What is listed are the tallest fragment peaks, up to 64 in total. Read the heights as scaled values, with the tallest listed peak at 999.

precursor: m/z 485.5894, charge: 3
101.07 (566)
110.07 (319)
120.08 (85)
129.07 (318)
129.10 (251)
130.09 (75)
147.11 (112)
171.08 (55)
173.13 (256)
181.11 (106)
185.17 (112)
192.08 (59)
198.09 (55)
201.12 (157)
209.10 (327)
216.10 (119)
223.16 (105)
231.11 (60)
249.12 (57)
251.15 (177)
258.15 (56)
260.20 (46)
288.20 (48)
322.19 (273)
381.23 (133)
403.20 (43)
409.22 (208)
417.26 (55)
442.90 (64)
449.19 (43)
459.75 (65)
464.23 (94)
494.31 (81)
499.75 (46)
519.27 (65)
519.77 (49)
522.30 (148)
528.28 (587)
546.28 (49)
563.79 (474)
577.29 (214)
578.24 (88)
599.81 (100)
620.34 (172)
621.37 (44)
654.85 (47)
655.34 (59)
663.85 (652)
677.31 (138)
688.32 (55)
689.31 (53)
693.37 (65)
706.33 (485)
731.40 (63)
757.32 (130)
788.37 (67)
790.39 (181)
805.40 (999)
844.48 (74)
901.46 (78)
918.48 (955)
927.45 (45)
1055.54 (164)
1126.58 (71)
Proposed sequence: GASLAHLVEC[+57.0215]NRK
Certainty: very high
Precursor error: +0.3 ppm
Backbone bonds with an ion: 10 of 12
Observed mass: 1453.746 Da
Order taken from the database: G1-A2, N11-R12
Fragment ions: 805.40 -> y6+, 918.48 -> y7+, 663.85 -> y11++, 528.28 -> y8++, 101.07 -> a2+, 706.33 -> y5+, 563.79 -> y9++, 209.10 -> internal AH, 110.07 -> Imm-H, 129.07 -> b2+, 322.19 -> internal LAH, 173.13 -> internal SL-CO, 129.10 -> y1-H2O+, 577.29 -> y4+, 409.22 -> internal SLAH, 251.15 -> internal HL, 620.34 -> y10++, 1055.54 -> y8+, 201.12 -> internal SL, 216.10 -> b3+, 147.11 -> y1+, 181.11 -> internal AH-CO, 223.16 -> internal HL-CO, 901.46 -> y7-NH3+, 130.09 -> y1-NH3+, 1126.58 -> y9+, 788.37 -> y6-NH3+, 459.75 -> y7++, 519.27 -> b6-H2O+, 442.90 -> y11+++, 655.34 -> y11-NH3++, 688.32 -> y5-H2O+, 198.09 -> b3-H2O+, 417.26 -> y3+, 689.31 -> y5-NH3+, 403.20 -> y6++

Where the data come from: Biological source: Borreliella burgdorferi. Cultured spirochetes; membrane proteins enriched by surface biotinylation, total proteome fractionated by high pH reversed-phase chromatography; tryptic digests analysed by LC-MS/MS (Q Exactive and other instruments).